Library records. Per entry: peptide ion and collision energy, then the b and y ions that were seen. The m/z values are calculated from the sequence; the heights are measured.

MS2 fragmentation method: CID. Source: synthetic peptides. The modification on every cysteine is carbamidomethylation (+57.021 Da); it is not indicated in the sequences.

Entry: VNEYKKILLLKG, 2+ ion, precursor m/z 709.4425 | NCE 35
204.134 10 y2
214.119 20 b2
317.218 40 y3
343.161 90 b3
392.786 10 y7++
430.302 40 y4
438.253 110 b7++
494.795 30 b8++
506.225 40 b4
538.366 80 y9++
543.386 40 y5
551.337 40 b9++
602.887 60 y10++
607.879 120 b10++
634.320 719 b5
656.471 60 y6
659.908 120 y11++
671.926 999 b11++
762.414 40 b6
784.565 70 y7
875.499 70 b7
912.660 80 y8
988.583 100 b8
1075.724 60 y9
1101.667 150 b9
1204.766 30 y10
1214.751 240 b10

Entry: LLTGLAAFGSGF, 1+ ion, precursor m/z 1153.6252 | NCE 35
367.161 20 y4
385.245 10 b4
498.329 40 b5
514.230 140 y5
569.366 180 b6
585.267 290 y6
640.403 460 b7
656.304 480 y7
769.388 969 y8
787.471 999 b8
826.409 709 y9
844.493 350 b9
927.457 370 y10
931.525 689 b10
988.546 549 b11
1040.541 20 y11

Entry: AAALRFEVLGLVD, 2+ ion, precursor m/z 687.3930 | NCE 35
233.113 60 y2
346.197 10 y3
403.219 50 y4
483.304 40 b5
514.798 180 b10++
516.303 120 y5
571.340 999 b11++
580.837 10 y10++
615.371 50 y6
616.356 40 y11++
620.874 999 b12++
630.372 30 b6
744.414 10 y7
759.415 70 b7
858.483 170 b8
891.482 20 y8
971.567 230 b9
1028.589 130 b10
1047.583 10 y9
1141.673 280 b11

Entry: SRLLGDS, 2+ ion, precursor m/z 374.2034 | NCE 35
221.077 121 y2
244.140 121 b2
278.098 242 y3
321.682 272 b6++
357.224 242 b3
391.182 91 y4
470.309 999 b4
504.266 182 y5
527.330 212 b5
642.357 969 b6

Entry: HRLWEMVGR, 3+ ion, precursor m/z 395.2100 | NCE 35
147.587 50 b2++
166.108 20 y3++
175.119 80 y1
204.129 40 b3++
231.628 60 y4++
232.140 400 y2
294.167 140 b2
296.150 20 y5++
297.169 420 b4++
331.209 809 y3
361.690 989 b5++
389.189 669 y6++
407.251 70 b3
427.211 539 b6++
445.731 30 y7++
462.249 999 y4
476.745 140 b7++
505.255 50 b8++
523.782 300 y8++
591.292 320 y5
593.331 190 b4
722.373 190 b5
777.371 40 y6
853.414 70 b6
890.455 30 y7

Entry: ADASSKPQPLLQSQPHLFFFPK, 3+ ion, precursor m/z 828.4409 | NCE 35
244.166 50 y2
258.108 10 b3
343.189 30 y5++
345.140 10 b4
391.234 30 y3
432.173 50 b5
441.719 40 b9++
498.261 60 b10++
516.787 160 y8++
538.302 60 y4
554.803 20 b11++
560.267 40 b6
580.816 60 y9++
618.833 40 b12++
624.332 140 y10++
657.320 70 b7
662.349 90 b13++
685.371 190 y5
688.362 60 y11++
726.378 80 b14++
744.904 60 y12++
774.904 150 b15++
785.379 330 b8
798.455 190 y6
801.446 50 y13++
843.434 80 b16++
849.972 210 y14++
882.432 50 b9
899.976 120 b17++
914.001 20 y15++
935.514 90 y7
962.528 999 y16++
973.510 40 b18++
995.516 50 b10
1026.575 150 y17++
1032.567 759 y8
1047.044 250 b19++
1070.091 160 y18++
1108.600 150 b11
1120.579 450 b20++
1149.126 50 y20++
1160.625 40 y9
1169.105 50 b21++
1236.658 70 b12
1247.657 160 y10
1323.690 30 b13
1375.716 100 y11
1451.749 80 b14
1698.937 10 y14

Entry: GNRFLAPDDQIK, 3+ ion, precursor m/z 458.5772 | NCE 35
294.666 30 b5++
330.185 280 b6++
358.185 999 y6++
378.711 30 b7++
393.703 110 y7++
450.245 60 y8++
588.325 50 b5
614.309 10 b11++
618.309 20 y5
659.362 350 b6
715.362 390 y6
786.399 40 y7

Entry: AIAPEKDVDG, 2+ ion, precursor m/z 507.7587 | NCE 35
185.128 277 b2
191.066 108 y2
256.166 292 b3
290.135 15 y3
353.218 31 b4
363.195 31 b7++
380.180 261 y7++
405.162 61 y4
412.729 61 b8++
415.698 661 y8++
470.243 999 b9++
472.240 77 y9++
482.261 891 b5
533.257 92 y5
610.356 61 b6
662.299 31 y6
725.383 31 b7
759.352 907 y7
824.451 277 b8
830.389 507 y8